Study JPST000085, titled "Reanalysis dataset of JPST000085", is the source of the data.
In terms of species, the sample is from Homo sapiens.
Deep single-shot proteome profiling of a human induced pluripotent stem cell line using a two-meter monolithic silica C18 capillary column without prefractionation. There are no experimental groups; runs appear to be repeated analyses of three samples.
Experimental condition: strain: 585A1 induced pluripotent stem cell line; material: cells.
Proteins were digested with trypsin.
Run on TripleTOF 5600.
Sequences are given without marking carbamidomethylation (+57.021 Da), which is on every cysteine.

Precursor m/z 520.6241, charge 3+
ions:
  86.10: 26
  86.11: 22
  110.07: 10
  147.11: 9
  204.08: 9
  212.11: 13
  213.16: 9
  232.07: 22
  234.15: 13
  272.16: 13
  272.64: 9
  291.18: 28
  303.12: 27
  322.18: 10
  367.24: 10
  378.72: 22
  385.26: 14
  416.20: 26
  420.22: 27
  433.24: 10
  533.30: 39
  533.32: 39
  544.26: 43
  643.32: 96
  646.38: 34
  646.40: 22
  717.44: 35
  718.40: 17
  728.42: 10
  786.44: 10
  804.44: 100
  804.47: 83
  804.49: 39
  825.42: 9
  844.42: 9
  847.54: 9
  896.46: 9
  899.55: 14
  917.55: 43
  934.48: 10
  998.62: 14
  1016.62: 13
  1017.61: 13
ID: ACALQVLSAILEGSK
Estimated probability: 0.99
PTMs: only the fixed ones; Error: +7.4 ppm; Share of listed intensity explained: 51%; Source protein: HEAT repeat-containing protein 6 (HEATR6, Q6AI08); Residues: 475-489; Stretches of unproven order: A1-C2, S8-A9, L11-G13
Matched peaks:
mz,ion
147.11,y1
234.15,y2
533.30,y5
646.38,y6
804.44,y8
917.55,y9
232.07,b2
303.12,b3
416.20,b4
544.26,b5
643.32,b6
786.44,y8-H2O
825.42,b8-H2O
896.46,b9-H2O
204.08,a2
272.16,LSA internal
86.10,imm(L/I)